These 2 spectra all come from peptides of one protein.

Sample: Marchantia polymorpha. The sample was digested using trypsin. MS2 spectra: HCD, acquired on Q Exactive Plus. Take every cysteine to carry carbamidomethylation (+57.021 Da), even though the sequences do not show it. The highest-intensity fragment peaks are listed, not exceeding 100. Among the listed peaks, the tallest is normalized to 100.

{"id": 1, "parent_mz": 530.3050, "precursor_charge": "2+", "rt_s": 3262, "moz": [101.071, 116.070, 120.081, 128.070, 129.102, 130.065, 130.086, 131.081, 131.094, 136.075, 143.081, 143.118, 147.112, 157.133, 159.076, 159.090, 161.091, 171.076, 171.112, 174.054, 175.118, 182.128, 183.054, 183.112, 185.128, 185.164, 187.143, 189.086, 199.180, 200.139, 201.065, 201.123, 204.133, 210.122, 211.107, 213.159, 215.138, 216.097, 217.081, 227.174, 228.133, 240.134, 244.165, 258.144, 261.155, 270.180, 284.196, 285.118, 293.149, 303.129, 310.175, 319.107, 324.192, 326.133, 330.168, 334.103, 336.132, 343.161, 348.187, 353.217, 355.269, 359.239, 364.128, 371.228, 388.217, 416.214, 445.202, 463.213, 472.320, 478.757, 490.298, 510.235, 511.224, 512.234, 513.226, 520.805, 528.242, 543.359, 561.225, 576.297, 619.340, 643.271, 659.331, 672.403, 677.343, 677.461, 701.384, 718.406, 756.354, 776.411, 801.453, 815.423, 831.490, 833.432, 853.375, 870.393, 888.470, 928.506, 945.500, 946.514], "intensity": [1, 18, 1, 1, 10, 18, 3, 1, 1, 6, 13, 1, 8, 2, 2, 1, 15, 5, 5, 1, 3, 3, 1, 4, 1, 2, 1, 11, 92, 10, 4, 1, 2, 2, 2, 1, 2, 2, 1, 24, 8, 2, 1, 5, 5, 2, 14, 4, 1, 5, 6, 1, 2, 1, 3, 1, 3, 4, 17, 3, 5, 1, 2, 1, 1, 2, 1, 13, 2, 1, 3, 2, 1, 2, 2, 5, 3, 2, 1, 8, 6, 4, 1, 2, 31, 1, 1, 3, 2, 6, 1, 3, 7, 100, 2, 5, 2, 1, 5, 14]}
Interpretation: IIGVTIDSGGK
Chance of being right: 0.99
Other contenders: none
Explained peaks: 129.102 is y1-H2O, 130.086 is y1-NH3, 143.118 is int. IG-CO, 147.112 is y1, 171.112 is int. IG, 183.112 is int. VT-H2O, 187.143 is int. TI-CO, 199.180 is a2, 201.123 is int. VT, 204.133 is y2, 215.138 is int. TI, 227.174 is b2, 240.134 is int. GVT-H2O, 258.144 is int. GVT, 261.155 is y3, 270.180 is int. IGV, 284.196 is b3, 330.168 is y7-H2O++, 348.187 is y4, 371.228 is int. IGVT, 445.202 is y5-H2O, 463.213 is y5, 576.297 is y6, 659.331 is y7-H2O, 677.343 is y7, 776.411 is y8, 815.423 is y9-H2O, 833.432 is y9, 928.506 is y10-H2O, 946.514 is y10

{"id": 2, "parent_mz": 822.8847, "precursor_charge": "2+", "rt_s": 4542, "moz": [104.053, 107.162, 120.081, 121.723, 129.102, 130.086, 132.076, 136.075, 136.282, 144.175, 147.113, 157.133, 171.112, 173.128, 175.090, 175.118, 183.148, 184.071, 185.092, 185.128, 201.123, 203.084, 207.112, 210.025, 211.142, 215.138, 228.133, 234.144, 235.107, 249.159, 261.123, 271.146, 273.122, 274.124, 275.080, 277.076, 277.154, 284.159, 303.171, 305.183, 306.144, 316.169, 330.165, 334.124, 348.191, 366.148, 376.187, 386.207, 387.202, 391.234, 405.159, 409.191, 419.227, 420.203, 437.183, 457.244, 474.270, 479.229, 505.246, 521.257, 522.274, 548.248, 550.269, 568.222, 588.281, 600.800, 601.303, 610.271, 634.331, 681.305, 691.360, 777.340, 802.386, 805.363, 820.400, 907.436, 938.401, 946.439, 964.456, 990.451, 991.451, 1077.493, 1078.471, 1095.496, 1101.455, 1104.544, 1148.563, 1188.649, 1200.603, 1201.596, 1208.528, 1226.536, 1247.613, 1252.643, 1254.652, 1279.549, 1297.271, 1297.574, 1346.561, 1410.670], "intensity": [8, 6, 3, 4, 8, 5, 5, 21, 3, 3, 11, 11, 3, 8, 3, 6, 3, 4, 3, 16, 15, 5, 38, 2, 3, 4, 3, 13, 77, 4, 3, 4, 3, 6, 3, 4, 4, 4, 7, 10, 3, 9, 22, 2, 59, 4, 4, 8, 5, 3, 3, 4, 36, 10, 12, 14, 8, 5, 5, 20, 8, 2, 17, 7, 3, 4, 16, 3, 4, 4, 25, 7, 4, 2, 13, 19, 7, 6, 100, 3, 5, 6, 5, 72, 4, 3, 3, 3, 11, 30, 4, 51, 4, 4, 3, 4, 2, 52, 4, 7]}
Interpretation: AYIAMMGSEGLTDASK
Chance of being right: 0.99
Other contenders: none
Explained peaks: 104.053 is M immonium, 129.102 is y1-H2O, 130.086 is y1-NH3, 136.075 is Y immonium, 147.113 is y1, 157.133 is int. IA-CO, 171.112 is int. GL, 175.090 is int. AM-CO, 185.128 is int. IA, 203.084 is int. AM, 207.112 is a2, 215.138 is int. LT, 234.144 is y2, 235.107 is b2, 249.159 is int. YI-CO, 277.154 is int. YI, 305.183 is y3, 316.169 is int. IAM, 330.165 is int. LTD, 334.124 is int. AMM, 348.191 is b3, 391.234 is a4, 419.227 is b4, 479.229 is int. YIAM, 521.257 is y5, 522.274 is a5, 548.248 is y11++, 550.269 is b5, 681.305 is b6, 691.360 is y7, 802.386 is y8-H2O, 820.400 is y8, 907.436 is y9, 946.439 is y10-H2O, 964.456 is y10, 1077.493 is y11-H2O, 1078.471 is y11-NH3, 1095.496 is y11, 1208.528 is y12-H2O, 1226.536 is y12, 1297.574 is y13, 1410.670 is y14

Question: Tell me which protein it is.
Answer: Glycine cleavage system P protein (AXG93_1062s1130, A0A176W5Y8).

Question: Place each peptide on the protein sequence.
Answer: IIGVTIDSGGK (372-382), AYIAMMGSEGLTDASK (845-860).

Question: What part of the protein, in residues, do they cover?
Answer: 27/1043 residues (3%).